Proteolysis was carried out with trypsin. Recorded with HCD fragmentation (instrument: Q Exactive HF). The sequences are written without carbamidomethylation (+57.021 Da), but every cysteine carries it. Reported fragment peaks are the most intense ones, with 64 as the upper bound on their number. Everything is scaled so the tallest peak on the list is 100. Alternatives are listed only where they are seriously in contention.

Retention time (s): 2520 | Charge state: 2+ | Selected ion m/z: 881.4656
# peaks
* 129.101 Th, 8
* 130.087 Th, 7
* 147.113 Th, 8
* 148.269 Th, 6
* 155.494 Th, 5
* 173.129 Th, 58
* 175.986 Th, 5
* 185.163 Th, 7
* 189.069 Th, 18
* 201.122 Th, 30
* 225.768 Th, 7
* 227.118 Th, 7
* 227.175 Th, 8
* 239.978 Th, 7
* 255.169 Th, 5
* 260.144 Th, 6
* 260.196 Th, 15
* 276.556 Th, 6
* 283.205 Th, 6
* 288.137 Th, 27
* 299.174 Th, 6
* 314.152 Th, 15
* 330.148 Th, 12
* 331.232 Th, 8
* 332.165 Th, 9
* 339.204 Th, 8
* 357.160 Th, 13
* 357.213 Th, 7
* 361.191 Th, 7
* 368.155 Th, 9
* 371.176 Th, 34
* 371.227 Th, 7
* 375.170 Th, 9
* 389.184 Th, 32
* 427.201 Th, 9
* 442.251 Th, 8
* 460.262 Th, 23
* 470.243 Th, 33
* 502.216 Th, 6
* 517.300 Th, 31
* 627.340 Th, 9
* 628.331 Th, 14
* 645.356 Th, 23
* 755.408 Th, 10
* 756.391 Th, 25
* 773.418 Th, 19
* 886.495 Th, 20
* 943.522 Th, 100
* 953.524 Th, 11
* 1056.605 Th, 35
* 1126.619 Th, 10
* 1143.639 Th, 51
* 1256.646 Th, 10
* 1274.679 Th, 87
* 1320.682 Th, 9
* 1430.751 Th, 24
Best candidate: SIMGVMSLGIQQGAEIK
Estimated confidence: near certain
Mods: none | Formula: C75H132N20O24S2 | Monoisotopic mass: 1760.9165 Da | Mass error: +0.1 ppm | Bond coverage: 13 of 16 | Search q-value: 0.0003 | Observed mass: 1760.917 Da | Order not fixed by the main ion series: S1-I2, G13-E15
Ions assigned:
mz,ion
129.10,y_1-H2O+
130.09,y_1-NH3+
147.11,y_1+
173.13,a_2+
189.07,int. MG
201.12,b_2+
260.20,y_2+
288.14,int. MGV
314.15,b_3-H2O+
332.17,b_3+
361.19,a_4+
371.18,b_4-H2O+
371.23,y_3-H2O+
375.17,int. GVMS
389.18,b_4+
470.24,b_5-H2O+
517.30,y_5+
627.34,y_6-H2O+
628.33,y_6-NH3+
645.36,y_6+
755.41,y_7-H2O+
756.39,y_7-NH3+
773.42,y_7+
886.50,y_8+
943.52,y_9+
1056.61,y_10+
1126.62,y_11-NH3+
1143.64,y_11+
1256.65,y_12-H2O+
1274.68,y_12+
1430.75,y_14+